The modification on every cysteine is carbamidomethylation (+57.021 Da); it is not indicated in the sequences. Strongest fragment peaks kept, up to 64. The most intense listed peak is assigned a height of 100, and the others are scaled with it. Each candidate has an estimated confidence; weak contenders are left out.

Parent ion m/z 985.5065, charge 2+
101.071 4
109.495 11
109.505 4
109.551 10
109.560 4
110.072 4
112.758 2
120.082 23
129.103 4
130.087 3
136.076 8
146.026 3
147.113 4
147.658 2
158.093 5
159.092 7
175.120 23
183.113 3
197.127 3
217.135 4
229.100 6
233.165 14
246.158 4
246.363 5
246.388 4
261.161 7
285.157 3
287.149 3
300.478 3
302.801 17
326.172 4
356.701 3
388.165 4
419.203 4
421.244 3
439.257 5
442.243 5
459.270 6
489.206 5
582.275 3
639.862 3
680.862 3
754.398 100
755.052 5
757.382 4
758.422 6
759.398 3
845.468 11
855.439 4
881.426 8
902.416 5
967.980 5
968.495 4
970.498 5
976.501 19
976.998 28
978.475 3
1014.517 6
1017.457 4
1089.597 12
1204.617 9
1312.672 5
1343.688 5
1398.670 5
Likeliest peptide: FLSDFRDLMSWINGIR
Estimated probability: 0.99
Modifications: none | Theoretical neutral mass: 1968.9880 Da | Mass error: +5.3 ppm | Cleavages seen: 11 of 15 | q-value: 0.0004 | Precursor neutral mass: 1968.998 Da | Stretches of unproven order: F1-L2, S3-D4, N13-I15
Annotated peaks: y1 (175.120) | y4 (459.270) | y6 (758.422) | y7 (845.468) | y8 (976.501) | y9 (1089.597) | y10 (1204.617) | y11^2 (680.862) | y12^2 (754.398) | y14^2 (855.439) | b2 (261.161) | b7 (881.426) | b11 (1398.670) | y1-NH3 (158.093) | y4-NH3 (442.243) | y11-NH3 (1343.688) | a2 (233.165) | p-NH3^2 (976.998) | internal ING (285.157) | internal DFR (419.203) | imm. F (120.082) | imm. W (159.092)

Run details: Species listed for the study: Mus musculus and Rattus norvegicus. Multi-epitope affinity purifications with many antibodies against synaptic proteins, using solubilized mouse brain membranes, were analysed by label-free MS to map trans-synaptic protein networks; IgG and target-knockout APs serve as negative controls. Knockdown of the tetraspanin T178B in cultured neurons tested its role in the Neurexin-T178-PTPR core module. Cleaved with trypsin. Fragmented using HCD.